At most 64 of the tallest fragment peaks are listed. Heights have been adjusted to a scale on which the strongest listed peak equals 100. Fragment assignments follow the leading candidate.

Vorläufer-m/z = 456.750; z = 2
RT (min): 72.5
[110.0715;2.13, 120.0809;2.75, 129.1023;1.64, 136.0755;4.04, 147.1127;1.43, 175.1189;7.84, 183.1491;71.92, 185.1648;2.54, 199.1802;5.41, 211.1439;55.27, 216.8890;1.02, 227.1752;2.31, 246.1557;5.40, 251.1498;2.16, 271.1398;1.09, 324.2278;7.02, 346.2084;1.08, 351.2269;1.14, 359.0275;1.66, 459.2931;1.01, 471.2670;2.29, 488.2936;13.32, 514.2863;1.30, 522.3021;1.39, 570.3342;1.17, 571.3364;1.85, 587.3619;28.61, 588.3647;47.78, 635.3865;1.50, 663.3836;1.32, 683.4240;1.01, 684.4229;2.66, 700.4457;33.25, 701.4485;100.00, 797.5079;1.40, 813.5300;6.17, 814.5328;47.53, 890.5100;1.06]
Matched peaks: 120.0809 (imm. F) | 136.0755 (imm. Y) | 175.1189 (y1) | 522.3021 (y4) | 635.3865 (y5)
Candidate sequences:
* YNLFLSR | 90%
Modified residues: none; Intensity explained: 4%; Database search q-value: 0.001; Protein match: Phospholipid scramblase (A0A0F7ST49); Position in protein: 233-239

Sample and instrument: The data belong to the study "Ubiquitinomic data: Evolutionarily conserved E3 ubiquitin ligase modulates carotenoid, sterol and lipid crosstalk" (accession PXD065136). Organism of origin: Phaffia rhodozyma. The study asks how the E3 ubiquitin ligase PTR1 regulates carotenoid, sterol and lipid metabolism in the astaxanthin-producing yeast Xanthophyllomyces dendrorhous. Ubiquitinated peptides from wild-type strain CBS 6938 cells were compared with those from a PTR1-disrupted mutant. Sample conditions: strain: CBS 6938; genotype: wild type; material: cells; time: 12 h culture; extract: K-ε-GG ubiquitin remnant peptide enrichment. The protein sample was treated with trypsin for digestion. Measured on Q Exactive HF-X (HCD).